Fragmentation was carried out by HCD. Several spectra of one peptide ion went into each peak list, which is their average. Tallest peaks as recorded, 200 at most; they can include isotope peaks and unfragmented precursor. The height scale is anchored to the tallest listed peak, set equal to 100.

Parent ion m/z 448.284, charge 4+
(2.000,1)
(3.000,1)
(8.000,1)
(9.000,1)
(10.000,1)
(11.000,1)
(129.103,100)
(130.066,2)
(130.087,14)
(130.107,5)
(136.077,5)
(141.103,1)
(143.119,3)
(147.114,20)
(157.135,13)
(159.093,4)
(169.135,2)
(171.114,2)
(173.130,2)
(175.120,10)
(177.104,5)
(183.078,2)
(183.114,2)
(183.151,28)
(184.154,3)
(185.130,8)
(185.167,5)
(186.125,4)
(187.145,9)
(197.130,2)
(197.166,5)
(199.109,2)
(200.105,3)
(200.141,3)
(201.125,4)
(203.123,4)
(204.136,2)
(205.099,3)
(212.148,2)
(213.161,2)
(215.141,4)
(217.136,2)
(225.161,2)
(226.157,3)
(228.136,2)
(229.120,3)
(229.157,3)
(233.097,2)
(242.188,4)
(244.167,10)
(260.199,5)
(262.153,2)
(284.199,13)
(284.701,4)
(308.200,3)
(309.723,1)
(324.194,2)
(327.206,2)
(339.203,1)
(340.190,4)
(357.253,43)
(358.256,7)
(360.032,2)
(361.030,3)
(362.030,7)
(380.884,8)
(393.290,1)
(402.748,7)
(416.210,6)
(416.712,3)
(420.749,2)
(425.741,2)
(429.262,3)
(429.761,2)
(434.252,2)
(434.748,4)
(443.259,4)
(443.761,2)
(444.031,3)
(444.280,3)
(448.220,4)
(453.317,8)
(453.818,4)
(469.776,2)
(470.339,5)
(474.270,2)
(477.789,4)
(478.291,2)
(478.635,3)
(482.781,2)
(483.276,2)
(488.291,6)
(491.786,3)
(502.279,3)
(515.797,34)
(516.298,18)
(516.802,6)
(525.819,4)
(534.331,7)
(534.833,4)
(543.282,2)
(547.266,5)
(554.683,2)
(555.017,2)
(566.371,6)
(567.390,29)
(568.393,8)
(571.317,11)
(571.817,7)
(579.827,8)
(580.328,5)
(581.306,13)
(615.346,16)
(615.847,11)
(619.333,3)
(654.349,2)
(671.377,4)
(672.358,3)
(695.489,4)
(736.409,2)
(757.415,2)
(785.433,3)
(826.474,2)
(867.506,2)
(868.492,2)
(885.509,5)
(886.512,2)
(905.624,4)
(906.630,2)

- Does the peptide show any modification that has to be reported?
  No reportable modification.

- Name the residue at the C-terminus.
  K, that is, lysine.

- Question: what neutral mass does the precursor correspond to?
  1789.107 Da, found by subtracting 1.00728 from the m/z and multiplying the difference by 4.

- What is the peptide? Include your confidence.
  KLDEGKTLPLKPLPLK
Probability: 0.99

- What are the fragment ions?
  y1 = 147.114 | y2 = 260.199 | y3 = 357.253 | y4 = 470.339 | y5 = 567.390 | y5^2+ = 284.199 | y6 = 695.489 | y8 = 905.624 | y8^2+ = 453.317 | y15^3+ = 554.683 | b2 = 242.188 | b5 = 543.282 | b6 = 671.377 | b8 = 885.509 | b8^2+ = 443.259 | b9^2+ = 491.786 | b13^3+ = 478.635 | y1-H2O = 129.103 | y1-NH3 = 130.087 | b2-NH3 = 225.161 | b3-H2O = 339.203 | b3-NH3 = 340.190 | b6-NH3 = 654.349 | b8-H2O = 867.506 | b8-NH3 = 868.492 | b8-H2O^2+ = 434.252 | b8-NH3^2+ = 434.748 | b9-H2O^2+ = 482.781 | b9-NH3^2+ = 483.276 | precursor-NH3^4+ = 444.031 | internal PLP = 308.200 | y1-H2O iso1 = 130.107 | y5^2+ iso1 = 284.701 | y3 iso1 = 358.256 | b8^2+ iso1 = 443.761 | precursor-NH3^4+ iso1 = 444.280 | y8^2+ iso1 = 453.818 | y15^3+ iso1 = 555.017 | y5 iso1 = 568.393 | b8 iso1 = 886.512 | y8 iso1 = 906.630